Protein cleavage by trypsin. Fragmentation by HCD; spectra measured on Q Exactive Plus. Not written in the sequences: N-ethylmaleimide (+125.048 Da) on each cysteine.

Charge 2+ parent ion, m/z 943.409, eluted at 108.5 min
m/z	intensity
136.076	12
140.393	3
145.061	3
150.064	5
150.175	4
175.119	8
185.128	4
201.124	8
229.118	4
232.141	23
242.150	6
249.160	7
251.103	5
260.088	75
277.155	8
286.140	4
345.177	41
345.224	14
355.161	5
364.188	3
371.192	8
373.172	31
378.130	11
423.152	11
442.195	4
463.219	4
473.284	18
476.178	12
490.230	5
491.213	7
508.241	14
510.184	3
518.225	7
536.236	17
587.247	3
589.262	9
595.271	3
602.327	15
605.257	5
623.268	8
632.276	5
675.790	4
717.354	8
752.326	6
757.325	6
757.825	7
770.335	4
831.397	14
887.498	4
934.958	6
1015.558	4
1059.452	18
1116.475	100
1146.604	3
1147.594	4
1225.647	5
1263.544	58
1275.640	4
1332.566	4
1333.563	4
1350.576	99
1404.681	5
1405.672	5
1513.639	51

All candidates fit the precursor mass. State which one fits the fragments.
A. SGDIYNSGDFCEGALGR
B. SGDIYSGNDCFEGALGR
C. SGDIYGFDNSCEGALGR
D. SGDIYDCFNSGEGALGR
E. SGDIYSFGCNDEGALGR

Candidate E, SGDIYSFGCNDEGALGR.

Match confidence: almost certain
Annotation: immonium Y 136.076 | b2 145.061 | y1 175.119 | int(AL) 185.128 | int(DI-28) 201.124 | int(DI) 229.118 | y2 232.141 | int(GAL) 242.150 | int(IY-28) 249.160 | int(YS) 251.103 | b3 260.088 | int(IY) 277.155 | int(GDI) 286.140 | a4 345.177 | y3 345.224 | b4-18 355.161 | int(IYS) 364.188 | int(EGAL) 371.192 | b4 373.172 | y5 473.284 | a5 508.241 | b5-18 518.225 | b5 536.236 | a6 595.271 | y6 602.327 | b6-18 605.257 | b6 623.268 | y11(2+) 632.276 | y12(2+) 675.790 | y7 717.354 | b7-18 752.326 | y13(2+) 757.325 | y13(2+) iso1 757.825 | b7 770.335 | y8 831.397 | y9 1059.452 | y10 1116.475 | y11 1263.544 | y12-18 1332.566 | y12-18 iso1 1333.563 | y12 1350.576 | y13 1513.639